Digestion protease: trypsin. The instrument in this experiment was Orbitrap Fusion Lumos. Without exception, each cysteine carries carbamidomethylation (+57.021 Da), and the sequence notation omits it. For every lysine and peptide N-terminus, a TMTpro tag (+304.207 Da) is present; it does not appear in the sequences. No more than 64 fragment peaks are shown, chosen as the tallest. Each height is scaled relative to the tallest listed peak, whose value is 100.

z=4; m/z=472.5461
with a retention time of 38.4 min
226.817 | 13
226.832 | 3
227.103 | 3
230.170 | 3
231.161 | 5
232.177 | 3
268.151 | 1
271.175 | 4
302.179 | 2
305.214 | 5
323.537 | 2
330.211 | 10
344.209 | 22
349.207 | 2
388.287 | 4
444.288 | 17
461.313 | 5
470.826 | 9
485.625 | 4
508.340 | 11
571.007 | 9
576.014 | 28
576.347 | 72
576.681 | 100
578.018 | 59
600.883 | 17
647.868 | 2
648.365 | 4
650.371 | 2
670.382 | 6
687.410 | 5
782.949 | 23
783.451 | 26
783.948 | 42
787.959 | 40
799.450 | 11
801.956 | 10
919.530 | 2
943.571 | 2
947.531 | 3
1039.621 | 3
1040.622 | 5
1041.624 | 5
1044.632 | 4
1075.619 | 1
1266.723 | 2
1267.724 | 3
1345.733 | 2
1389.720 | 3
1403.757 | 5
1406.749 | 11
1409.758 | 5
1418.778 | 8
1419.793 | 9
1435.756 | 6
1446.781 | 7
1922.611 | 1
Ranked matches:
1) RPEPYKGK, probable
Modified residues: only the fixed ones | Chemical formula: C68[13C]21H146N16[15N]6O21 | Calculated mass: 1886.1560 Da | Mass error: -0.3 ppm | Share of listed intensity explained: 14% | Backbone bonds with an ion: 4 of 7 | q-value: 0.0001 | Neutral mass: 1886.155 Da | Residues whose order the peaks leave open: P2-E3, P4-Y5, G7-K8
Fragment ions:
| m/z | ion |
|---|---|
| 231.161 | b1^2 |
| 271.175 | b2-17^2 |
| 305.214 | whole tag |
| 344.209 | b3^2 |
| 461.313 | b1 |
| 470.826 | y3^2 |
| 508.340 | y2 |
| 600.883 | y5^2 |
| 670.382 | b3-17 |
| 687.410 | b3 |
| 919.530 | a5 |
| 947.531 | b5 |